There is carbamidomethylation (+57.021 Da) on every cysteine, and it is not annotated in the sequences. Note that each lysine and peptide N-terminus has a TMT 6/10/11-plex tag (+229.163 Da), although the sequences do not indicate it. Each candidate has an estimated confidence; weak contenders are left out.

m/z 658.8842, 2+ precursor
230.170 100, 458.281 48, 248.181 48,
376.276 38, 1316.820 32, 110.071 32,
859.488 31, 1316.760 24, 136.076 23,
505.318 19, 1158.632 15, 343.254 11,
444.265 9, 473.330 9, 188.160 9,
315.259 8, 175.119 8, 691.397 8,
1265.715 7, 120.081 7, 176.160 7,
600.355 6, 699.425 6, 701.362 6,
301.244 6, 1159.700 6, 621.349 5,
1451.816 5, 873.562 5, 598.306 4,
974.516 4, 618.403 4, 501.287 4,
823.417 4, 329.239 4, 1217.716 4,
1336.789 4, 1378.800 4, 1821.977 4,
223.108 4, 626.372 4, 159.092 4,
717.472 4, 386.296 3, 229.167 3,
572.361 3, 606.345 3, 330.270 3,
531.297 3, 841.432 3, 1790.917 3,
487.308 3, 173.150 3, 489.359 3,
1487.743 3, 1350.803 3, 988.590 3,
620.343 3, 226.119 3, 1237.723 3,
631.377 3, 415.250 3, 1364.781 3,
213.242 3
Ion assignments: y1 +K at 376.276, y2 +E at 505.318, y3 +W at 691.397, y5 +PA at 859.488, y6 +D at 974.516, b1 +L at 343.254, b2 +D at 458.281, b4 +PA at 626.372, y2-H2O at 487.308, a1 at 315.259, p at 1316.760, W immonium at 159.092, whole tag at 230.170
Interpretation: LDPAWEK
Confidence: very likely
Mods: only the fixed ones
Precursor mass error: -0.3 ppm
Explained intensity: 46%
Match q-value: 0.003
Order taken from the database: P3-A4

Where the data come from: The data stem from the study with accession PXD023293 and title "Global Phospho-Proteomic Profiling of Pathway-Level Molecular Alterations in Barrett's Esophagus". Material from Homo sapiens was analysed. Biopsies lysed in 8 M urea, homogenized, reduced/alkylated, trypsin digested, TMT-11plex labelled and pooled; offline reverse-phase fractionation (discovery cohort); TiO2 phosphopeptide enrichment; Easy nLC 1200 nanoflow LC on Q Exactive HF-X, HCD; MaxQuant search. Experimental condition: material: esophageal biopsy; multiplexed: Barrett's esophagus, paired adjacent normal and non-Barrett's control biopsies. Enzymatic digestion was performed using trypsin. Instrument for these spectra: Q Exactive HF-X. Fragments with a clear isotope pattern were recalculated as singly charged ions.